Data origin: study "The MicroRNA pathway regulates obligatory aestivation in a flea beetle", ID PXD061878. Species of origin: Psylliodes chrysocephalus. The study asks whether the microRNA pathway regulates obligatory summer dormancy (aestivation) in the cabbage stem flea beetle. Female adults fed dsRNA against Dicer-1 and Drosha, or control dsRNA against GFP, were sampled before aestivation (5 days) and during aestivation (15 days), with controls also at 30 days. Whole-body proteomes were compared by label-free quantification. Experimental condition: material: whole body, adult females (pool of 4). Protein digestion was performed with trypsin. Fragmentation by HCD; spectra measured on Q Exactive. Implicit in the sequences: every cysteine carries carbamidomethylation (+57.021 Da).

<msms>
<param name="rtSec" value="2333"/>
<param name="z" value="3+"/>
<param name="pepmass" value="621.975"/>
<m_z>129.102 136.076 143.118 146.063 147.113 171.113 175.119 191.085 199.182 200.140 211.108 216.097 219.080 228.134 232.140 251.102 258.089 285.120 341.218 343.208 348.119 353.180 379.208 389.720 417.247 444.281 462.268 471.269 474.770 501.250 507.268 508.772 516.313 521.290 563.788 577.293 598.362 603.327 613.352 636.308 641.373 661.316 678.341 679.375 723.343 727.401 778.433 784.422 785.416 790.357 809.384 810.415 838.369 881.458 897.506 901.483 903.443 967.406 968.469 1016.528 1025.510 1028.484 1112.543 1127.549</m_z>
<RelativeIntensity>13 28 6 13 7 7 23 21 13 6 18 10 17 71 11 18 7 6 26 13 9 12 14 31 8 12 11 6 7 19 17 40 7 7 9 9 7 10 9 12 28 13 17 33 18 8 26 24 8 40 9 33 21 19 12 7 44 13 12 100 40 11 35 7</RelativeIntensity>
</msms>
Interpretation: KLENLEGLEDSEQFGR
Conf.: confident, 99%
Could also be: none in contention
Modified residues: none | Molecular formula: C79H126N22O30 | Backbone bonds with an ion: 11 of 15 | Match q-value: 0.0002 | Source protein: Glucose-methanol-choline oxidoreductase N-terminal domain-containing protein (PSYICH_LOCUS9199, A0A9P0CQW4) | Position in protein: 180-195 | Neutral mass: 1862.903 Da | Residues the ladder does not order: K1-L5
Assignments: 175.119 [y1 +R], 232.140 [y2 +G], 379.208 [y3 +F], 507.268 [y4 +Q], 636.308 [y5 +E], 723.343 [y6 +S], 838.369 [y7 +D], 967.406 [y8 +E], 598.362 [b5], 727.401 [b6 +E], 784.422 [b7 +G], 897.506 [b8 +L]